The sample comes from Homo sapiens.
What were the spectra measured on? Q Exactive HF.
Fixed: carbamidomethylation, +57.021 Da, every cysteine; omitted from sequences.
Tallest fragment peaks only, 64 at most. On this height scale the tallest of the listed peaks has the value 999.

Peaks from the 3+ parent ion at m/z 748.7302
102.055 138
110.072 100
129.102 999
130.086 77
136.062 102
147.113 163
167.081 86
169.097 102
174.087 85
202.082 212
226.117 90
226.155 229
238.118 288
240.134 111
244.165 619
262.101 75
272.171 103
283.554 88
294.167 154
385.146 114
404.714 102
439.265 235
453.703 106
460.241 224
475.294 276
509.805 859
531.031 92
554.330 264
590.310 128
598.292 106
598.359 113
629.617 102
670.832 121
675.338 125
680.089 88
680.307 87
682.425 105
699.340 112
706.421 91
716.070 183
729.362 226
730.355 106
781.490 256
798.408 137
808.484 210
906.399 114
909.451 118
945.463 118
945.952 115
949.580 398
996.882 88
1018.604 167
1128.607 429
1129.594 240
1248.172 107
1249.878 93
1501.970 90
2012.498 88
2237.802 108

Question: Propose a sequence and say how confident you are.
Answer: NSSNKPAVTTKS[+79.9663]PAVKPAAAPK - strong

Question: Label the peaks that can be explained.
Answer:
* 129.102 = y1-H2O
* 130.086 = y1-NH3
* 147.113 = y1
* 169.097 = internal PA
* 174.087 = a2
* 202.082 = b2
* 226.155 = y2-H2O
* 240.134 = internal PAA
* 244.165 = y2
* 385.146 = b4-H2O
* 475.294 = y10++
* 509.805 = y11-H3PO4++
* 554.330 = y6
* 598.359 = internal PAVTTK
* 682.425 = y7
* 699.340 = b7
* 716.070 = precursor-H3PO4+++
* 781.490 = y8
* 798.408 = b8
* 808.484 = y17-H3PO4++
* 949.580 = y10
* 1018.604 = y11-H3PO4
* 1128.607 = b11
* 1129.594 = b11 iso1

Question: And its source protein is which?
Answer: Nucleolar and coiled-body phosphoprotein 1 (NOLC1, Q14978), residues 386 to 407.

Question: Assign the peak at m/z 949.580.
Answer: That peak, m/z 949.580, is y10: the last 10 residues (PAVKPAAAPK), charge 1+.